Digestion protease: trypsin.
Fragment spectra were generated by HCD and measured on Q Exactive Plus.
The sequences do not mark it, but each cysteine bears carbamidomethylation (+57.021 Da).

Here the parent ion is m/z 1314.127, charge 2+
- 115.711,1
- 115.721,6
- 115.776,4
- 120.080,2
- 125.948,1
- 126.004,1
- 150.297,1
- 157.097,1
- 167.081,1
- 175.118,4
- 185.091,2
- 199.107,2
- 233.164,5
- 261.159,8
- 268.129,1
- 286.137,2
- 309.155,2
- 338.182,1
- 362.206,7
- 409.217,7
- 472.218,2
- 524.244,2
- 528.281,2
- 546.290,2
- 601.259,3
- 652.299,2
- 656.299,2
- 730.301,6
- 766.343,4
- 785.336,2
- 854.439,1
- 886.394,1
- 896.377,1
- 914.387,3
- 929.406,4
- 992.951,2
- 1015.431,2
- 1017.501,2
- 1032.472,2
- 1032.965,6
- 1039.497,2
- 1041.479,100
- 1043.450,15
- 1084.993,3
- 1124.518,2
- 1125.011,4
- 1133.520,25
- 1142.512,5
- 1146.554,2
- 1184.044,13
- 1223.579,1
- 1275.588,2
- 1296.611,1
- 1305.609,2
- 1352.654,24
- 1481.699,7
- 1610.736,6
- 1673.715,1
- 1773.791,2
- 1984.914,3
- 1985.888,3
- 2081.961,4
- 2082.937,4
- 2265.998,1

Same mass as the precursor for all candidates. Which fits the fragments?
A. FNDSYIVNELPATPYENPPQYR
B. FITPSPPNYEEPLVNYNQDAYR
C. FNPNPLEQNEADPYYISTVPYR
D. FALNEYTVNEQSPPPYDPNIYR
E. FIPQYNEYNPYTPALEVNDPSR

Answer: B

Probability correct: 0.99
Peaks accounted for: immonium F = 120.080, int PS-CO = 157.097, int PS-H2O = 167.081, y1 = 175.118, int PS = 185.091, int TP = 199.107, a2 = 233.164, b2 = 261.159, int TPS-H2O = 268.129, int TPS = 286.137, int PPN = 309.155, y2 = 338.182, b3 = 362.206, y3 = 409.217, int PPNY = 472.218, y4 = 524.244, b5-H2O = 528.281, b5 = 546.290, int PPNYE = 601.259, y5 = 652.299, int PSPPNY = 656.299, int PPNYEE = 730.301, y6 = 766.343, b8 = 854.439, y7 = 929.406, y16++ = 992.951, b9 = 1017.501, y17-H2O++ = 1032.472, y17-NH3++ = 1032.965, y17++ = 1041.479, y8 = 1043.450, y18++ = 1084.993, y9-H2O = 1124.518, y19-NH3++ = 1125.011, y19++ = 1133.520, y9 = 1142.512, y20++ = 1184.044, b11 = 1275.588, prec-NH3++ = 1305.609, y11 = 1352.654, y12 = 1481.699, y13 = 1610.736, y14 = 1773.791, y17 = 2081.961